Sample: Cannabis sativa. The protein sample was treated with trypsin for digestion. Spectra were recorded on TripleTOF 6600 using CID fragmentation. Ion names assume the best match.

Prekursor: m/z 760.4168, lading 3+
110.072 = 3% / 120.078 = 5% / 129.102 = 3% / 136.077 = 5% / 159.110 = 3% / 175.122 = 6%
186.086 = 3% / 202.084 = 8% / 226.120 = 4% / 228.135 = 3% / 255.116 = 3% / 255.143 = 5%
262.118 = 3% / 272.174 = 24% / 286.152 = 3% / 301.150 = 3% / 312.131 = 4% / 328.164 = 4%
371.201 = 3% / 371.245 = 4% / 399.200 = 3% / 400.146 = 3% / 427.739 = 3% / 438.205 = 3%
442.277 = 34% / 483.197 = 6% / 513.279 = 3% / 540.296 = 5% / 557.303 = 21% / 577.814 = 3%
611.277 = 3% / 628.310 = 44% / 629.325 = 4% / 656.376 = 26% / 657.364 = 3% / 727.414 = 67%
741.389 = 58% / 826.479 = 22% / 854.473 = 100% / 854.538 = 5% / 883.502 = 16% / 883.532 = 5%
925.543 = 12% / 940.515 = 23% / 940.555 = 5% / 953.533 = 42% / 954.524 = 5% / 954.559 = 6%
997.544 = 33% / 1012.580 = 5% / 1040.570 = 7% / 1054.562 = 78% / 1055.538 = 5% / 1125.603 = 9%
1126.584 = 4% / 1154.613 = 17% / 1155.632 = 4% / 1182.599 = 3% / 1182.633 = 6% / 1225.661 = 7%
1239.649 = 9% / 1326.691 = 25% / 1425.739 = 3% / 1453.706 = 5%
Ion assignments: y1 +R 175.122 | y2 +P 272.174 | y3 +V 371.245 | y4 +A 442.277 | y5 +D 557.303 | y6 +V 656.376 | y7 +A 727.414 | y8 +V 826.479 | y9 +G 883.502 | y10 +G 940.515 | y11 +G 997.544 | y12 +G 1054.562 | y13 +A 1125.603 | y14 +G 1182.633 | y15 +G 1239.649 | y16 +S 1326.691 | y17 +V 1425.739 | b2²⁺ +RN 136.077 | b4 +IE 513.279 | b5 +D 628.310 | b6 +L 741.389 | b6²⁺ 371.201 | b7 +I 854.473 | b7²⁺ 427.739 | b8 +V 953.533 | b9 +S 1040.570 | b11 +GG 1154.613 | b11²⁺ 577.814 | b12 +A 1225.661 | y2-NH3 255.143 | b5-NH3 611.277 | b10-H2O²⁺ 540.296 | a8 925.543 | a9 1012.580 | internal GGA 186.086 | internal SGG 202.084 | internal NI 228.135 | internal VSGG 301.150
Peptide: RNIEDLIVSGGAGGGGVAVDAVPR [0.99]
PTMs: none
Monoisotopic mass: 2278.2030 Da
Matched intensity: 88%
Taxon: Cannabis sativa
Precursor neutral mass: 2278.229 Da